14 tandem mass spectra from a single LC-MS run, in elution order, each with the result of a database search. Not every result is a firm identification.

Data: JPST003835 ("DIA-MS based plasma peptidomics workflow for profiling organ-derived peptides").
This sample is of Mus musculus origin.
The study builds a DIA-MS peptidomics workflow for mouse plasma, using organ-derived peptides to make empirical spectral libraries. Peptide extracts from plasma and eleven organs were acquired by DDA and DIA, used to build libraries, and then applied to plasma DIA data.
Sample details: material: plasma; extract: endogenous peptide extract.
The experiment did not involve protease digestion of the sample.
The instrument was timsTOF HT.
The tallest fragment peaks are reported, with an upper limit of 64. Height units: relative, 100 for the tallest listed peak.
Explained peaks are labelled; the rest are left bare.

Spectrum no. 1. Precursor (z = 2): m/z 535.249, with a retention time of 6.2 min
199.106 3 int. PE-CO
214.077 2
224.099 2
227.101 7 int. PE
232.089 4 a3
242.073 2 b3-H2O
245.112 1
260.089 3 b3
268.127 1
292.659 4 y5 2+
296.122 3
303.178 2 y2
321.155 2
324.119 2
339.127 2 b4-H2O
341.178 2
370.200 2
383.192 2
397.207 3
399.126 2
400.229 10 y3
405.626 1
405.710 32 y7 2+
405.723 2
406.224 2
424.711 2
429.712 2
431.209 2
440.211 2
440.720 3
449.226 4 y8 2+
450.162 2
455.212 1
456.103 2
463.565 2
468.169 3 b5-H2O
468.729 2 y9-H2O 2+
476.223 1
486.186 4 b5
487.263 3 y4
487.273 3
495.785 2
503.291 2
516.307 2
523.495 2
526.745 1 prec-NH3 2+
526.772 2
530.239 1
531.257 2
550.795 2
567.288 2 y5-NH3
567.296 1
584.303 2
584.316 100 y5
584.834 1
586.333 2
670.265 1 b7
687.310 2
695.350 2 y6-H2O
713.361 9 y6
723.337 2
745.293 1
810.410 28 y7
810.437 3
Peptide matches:
#1 DGSPEPSPRE-[Amidated] (almost certain)
Calculated mass: 1068.4836 Da
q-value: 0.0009
From protein: Pro-opiomelanocortin (Pomc, P01193)
Neutral mass: 1068.483 Da
Stretches of unproven order: D1-G2, R9-E10

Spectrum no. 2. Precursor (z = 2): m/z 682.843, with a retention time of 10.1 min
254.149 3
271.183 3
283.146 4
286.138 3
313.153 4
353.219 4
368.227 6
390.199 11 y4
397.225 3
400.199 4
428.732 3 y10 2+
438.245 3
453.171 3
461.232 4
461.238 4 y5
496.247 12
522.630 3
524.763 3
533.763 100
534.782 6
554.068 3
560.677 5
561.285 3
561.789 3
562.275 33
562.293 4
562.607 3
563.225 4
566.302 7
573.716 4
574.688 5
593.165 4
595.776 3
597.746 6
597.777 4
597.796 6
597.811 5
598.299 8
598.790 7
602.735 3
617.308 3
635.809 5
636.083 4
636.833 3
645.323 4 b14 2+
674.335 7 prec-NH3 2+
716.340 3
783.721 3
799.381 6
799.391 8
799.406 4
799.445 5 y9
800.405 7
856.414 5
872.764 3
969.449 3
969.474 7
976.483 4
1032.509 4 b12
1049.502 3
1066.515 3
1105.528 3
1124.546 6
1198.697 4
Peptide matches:
#1 PPGEQGLPGAAGKEG (more likely than not)
Neutral mass: 1363.671 Da

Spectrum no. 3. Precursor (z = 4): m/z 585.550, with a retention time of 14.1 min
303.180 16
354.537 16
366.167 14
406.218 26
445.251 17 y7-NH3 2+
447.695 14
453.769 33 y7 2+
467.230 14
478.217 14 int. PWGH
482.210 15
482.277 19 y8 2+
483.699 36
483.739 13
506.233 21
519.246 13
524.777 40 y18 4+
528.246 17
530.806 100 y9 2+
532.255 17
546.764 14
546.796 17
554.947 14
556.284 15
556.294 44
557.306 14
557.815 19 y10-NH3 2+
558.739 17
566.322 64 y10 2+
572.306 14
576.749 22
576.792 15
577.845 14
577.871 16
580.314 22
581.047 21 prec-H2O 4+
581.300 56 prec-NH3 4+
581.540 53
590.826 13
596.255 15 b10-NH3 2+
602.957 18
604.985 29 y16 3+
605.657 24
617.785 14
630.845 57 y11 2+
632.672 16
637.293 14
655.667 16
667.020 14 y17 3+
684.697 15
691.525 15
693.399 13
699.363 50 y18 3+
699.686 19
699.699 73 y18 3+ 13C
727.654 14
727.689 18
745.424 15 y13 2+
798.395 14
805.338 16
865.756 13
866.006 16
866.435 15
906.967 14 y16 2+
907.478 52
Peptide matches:
#1 QDPWGHETKEAPGPVHLRER (highly likely)
Calculated mass: 2338.1567 Da
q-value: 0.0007
From protein: P-selectin glycoprotein ligand 1 (Selplg, Q62170)
Neutral mass: 2338.171 Da
Stretches of unproven order: Q1-D2, G5-E7, T8-K9, P14-R20

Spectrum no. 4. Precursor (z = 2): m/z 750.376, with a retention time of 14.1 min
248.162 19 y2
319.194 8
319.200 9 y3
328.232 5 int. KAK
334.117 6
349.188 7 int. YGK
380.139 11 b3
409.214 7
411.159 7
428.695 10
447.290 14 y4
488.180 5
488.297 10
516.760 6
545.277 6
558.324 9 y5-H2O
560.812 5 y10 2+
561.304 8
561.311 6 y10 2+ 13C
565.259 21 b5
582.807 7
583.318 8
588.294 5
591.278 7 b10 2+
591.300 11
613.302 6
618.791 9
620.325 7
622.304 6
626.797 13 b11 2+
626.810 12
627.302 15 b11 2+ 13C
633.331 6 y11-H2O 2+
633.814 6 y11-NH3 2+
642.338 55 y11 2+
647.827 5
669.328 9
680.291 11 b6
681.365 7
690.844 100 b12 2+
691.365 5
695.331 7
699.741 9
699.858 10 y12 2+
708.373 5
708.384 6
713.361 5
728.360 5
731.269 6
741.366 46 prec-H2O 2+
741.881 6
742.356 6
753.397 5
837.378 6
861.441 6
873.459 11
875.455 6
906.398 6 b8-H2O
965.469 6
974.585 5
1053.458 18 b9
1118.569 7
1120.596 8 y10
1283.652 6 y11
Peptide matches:
#1 TDYGKDLMEKAKT (almost certain)
Calculated mass: 1498.7337 Da
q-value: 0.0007
From protein: Apolipoprotein A-II (Apoa2, P09813)
Neutral mass: 1498.737 Da
Stretches of unproven order: G4-K5, L7-E9

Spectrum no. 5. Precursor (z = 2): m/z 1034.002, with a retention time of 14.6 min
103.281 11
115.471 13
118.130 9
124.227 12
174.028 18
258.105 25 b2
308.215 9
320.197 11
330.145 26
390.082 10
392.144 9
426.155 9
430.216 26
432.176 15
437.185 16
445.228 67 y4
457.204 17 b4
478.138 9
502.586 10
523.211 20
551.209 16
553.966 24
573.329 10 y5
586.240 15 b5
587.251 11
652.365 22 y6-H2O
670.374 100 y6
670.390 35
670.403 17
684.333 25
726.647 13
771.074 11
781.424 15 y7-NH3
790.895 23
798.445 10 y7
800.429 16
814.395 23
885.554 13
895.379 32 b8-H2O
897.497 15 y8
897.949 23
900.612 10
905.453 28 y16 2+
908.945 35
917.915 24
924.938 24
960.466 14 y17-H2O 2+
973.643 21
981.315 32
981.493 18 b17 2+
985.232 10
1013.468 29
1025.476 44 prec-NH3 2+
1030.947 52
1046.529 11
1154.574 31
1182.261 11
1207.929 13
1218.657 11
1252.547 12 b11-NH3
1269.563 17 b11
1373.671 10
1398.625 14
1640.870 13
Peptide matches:
#1 EQAQEQAQEQVQPKPLES (almost certain)
Calculated mass: 2065.9916 Da
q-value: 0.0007
From protein: Apolipoprotein A-IV (Apoa4, P06728)
Neutral mass: 2065.989 Da
Stretches of unproven order: E1-Q2, A3-Q4, Q6-Q10, P15-E17

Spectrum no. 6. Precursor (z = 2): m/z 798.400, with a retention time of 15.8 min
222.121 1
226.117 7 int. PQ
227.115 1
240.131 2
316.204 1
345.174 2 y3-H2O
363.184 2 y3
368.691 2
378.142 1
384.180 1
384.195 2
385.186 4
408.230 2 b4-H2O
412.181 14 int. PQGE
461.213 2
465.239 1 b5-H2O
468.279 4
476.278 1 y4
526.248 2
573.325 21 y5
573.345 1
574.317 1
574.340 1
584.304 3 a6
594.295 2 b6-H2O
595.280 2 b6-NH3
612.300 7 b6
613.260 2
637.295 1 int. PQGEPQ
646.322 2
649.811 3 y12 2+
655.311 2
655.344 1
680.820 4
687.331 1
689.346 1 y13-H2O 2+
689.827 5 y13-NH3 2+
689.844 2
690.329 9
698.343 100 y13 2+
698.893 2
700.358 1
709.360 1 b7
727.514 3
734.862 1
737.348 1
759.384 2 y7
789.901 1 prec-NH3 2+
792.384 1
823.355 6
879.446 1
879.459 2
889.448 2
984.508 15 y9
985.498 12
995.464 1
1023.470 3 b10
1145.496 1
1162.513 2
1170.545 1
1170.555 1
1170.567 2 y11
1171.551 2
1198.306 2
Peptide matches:
#1 SLPQGEPQGEPLEKS (almost certain)
Calculated mass: 1594.7839 Da
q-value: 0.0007
From protein: Corneodesmosin (Cdsn, Q7TPC1)
Neutral mass: 1594.785 Da
Stretches of unproven order: S1-L2, G5-E6, G9-E10, E13-S15

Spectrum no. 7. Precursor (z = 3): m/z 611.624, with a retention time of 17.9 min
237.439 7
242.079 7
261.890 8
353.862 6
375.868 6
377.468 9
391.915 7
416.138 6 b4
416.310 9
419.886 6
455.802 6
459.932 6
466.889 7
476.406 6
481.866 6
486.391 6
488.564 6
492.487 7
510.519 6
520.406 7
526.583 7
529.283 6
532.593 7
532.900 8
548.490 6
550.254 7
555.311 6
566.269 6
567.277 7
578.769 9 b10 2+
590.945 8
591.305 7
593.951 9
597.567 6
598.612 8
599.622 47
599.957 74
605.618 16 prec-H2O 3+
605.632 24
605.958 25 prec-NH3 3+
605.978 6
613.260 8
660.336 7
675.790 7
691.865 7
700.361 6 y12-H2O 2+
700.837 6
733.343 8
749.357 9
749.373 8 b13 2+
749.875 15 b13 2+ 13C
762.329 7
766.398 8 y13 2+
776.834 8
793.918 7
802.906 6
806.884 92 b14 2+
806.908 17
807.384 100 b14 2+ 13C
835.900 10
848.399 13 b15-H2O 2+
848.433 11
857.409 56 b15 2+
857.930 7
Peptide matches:
#1 DDANVVRDRDLEVDTT (highly likely)
Calculated mass: 1831.8548 Da
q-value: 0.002
From protein: Collagen alpha-1(I) chain (Col1a1, P11087)
Neutral mass: 1831.850 Da
Stretches of unproven order: D1-A3, V5-D10, L11-V13

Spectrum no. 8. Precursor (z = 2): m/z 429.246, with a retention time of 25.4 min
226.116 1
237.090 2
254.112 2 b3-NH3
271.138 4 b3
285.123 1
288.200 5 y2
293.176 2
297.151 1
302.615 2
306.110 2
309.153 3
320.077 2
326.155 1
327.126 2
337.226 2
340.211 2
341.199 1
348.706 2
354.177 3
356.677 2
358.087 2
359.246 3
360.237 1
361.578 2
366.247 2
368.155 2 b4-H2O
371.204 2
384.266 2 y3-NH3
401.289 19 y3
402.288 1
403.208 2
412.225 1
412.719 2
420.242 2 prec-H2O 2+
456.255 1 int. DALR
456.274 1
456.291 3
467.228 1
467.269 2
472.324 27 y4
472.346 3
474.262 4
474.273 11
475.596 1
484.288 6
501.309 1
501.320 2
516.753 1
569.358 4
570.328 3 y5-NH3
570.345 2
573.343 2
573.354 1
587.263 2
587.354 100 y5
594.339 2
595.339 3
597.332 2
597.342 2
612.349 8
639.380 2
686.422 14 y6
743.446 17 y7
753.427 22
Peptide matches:
#1 NGVDALRL (almost certain)
Calculated mass: 856.4767 Da
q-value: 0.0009
From protein: N-alpha-acetyltransferase 30 (Naa30, Q8CES0)
Neutral mass: 856.477 Da
Stretches of unproven order: R7-L8

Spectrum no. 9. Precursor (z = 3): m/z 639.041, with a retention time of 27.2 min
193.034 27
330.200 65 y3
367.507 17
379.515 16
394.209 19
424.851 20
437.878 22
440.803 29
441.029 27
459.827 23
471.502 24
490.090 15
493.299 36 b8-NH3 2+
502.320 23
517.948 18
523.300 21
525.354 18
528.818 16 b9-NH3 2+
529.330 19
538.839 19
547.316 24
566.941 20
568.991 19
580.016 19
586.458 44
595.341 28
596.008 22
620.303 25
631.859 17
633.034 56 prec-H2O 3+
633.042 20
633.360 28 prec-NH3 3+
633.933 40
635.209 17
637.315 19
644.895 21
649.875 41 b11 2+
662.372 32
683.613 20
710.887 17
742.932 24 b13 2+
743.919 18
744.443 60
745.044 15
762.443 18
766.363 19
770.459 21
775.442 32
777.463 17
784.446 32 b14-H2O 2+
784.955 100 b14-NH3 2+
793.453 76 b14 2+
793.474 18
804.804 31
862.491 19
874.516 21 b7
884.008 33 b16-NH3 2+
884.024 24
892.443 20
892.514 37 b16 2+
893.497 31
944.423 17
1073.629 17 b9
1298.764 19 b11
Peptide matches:
#1 ILVRYTQKAPQVSTPTL (highly likely)
Calculated mass: 1914.0938 Da
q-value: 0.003
From protein: Albumin (Alb, P07724)
Neutral mass: 1914.101 Da
Stretches of unproven order: I1-Q7, K8-A9, P10-Q11, V12-S13, P15-T16

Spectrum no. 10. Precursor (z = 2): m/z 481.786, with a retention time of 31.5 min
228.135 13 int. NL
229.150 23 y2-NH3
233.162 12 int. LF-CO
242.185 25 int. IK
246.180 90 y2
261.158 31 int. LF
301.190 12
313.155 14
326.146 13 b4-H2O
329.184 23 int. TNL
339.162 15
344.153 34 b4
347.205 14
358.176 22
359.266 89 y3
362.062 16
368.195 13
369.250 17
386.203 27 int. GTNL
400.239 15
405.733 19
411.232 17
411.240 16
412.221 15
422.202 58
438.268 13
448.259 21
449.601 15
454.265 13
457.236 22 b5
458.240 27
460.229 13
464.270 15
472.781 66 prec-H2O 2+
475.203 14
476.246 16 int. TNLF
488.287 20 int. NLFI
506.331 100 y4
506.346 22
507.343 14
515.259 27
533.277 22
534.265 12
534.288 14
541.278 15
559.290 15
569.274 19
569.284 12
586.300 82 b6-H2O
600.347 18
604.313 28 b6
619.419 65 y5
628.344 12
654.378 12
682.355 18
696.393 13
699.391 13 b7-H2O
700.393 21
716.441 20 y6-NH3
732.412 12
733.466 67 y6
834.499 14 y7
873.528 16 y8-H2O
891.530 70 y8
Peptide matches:
#1 AGTNLFIKV (almost certain)
Calculated mass: 961.5597 Da
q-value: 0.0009
From protein: Cystatin-B (Cstb, Q62426)
Neutral mass: 961.557 Da
Stretches of unproven order: K8-V9

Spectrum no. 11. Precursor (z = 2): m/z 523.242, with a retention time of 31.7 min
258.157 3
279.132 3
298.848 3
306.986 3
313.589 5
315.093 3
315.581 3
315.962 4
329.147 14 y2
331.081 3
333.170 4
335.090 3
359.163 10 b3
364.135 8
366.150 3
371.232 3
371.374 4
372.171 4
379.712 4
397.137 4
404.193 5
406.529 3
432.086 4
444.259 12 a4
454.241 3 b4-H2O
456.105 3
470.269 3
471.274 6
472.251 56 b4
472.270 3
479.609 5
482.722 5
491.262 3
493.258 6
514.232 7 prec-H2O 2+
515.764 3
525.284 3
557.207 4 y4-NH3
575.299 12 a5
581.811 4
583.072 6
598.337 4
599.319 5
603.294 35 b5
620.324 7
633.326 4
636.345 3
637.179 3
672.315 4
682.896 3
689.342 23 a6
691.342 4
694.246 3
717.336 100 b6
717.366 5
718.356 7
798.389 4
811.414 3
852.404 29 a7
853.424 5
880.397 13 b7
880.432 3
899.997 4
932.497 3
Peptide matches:
#1 RDSIMNYF (almost certain)
Calculated mass: 1044.4699 Da
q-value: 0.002
From protein: Peroxisomal carnitine O-octanoyltransferase (Crot, Q9DC50)
Neutral mass: 1044.469 Da
Stretches of unproven order: R1-S3

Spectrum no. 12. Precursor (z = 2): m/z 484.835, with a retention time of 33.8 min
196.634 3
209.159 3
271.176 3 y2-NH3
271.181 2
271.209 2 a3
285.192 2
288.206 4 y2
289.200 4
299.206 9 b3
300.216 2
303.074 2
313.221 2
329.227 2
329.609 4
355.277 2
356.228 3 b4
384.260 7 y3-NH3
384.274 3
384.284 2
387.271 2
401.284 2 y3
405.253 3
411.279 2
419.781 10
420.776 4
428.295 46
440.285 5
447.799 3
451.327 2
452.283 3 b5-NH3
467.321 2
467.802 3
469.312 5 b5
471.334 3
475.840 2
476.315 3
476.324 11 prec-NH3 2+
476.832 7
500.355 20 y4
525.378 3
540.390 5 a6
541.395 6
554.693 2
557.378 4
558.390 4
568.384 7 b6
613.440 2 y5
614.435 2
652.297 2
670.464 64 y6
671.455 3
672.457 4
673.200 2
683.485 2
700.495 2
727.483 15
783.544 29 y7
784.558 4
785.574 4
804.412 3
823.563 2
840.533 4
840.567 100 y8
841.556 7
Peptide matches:
#1 KGLGLVIRL (almost certain)
Calculated mass: 967.6542 Da
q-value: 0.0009
From protein: Stalled ribosome sensor GCN1 (Gcn1, E9PVA8)
Neutral mass: 967.655 Da
Stretches of unproven order: R8-L9

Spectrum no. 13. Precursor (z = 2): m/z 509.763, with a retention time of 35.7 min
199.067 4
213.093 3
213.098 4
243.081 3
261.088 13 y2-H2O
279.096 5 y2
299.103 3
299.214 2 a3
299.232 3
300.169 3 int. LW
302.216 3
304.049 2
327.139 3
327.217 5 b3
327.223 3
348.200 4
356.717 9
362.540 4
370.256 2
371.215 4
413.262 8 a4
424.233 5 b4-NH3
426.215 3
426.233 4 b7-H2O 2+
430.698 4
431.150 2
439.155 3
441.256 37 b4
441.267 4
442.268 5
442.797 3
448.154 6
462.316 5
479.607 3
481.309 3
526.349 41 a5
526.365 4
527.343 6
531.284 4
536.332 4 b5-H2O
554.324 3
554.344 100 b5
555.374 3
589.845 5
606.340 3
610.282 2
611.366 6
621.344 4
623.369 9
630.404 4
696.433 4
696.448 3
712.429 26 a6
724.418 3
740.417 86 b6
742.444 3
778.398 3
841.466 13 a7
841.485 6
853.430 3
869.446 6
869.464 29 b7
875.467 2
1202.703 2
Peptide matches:
#1 RGLNLWEM (almost certain)
Calculated mass: 1017.5066 Da
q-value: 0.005
From protein: N-acetylglucosamine-1-phosphodiester alpha-N-acetylglucosaminidase (Nagpa, Q8BJ48)
Neutral mass: 1017.511 Da
Stretches of unproven order: R1-L3

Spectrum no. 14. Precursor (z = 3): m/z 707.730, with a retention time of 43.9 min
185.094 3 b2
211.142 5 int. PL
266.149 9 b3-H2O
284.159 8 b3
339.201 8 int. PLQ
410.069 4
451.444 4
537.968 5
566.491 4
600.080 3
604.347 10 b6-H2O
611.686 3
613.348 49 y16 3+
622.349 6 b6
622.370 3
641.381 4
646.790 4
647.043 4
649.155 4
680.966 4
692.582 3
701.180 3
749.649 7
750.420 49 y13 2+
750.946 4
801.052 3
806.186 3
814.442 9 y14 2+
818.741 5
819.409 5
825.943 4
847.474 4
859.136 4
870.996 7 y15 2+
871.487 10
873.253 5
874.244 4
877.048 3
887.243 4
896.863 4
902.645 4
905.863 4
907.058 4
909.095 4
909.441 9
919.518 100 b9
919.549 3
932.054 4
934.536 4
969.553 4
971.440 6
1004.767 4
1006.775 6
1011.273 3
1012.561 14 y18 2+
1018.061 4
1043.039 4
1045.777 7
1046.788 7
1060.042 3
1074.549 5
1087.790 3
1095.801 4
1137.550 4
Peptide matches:
#1 PSVPLQPVTPLQLFEGRRS (highly likely)
Calculated mass: 2120.1742 Da
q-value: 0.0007
Neutral mass: 2120.168 Da
Stretches of unproven order: P7-T9, P10-S19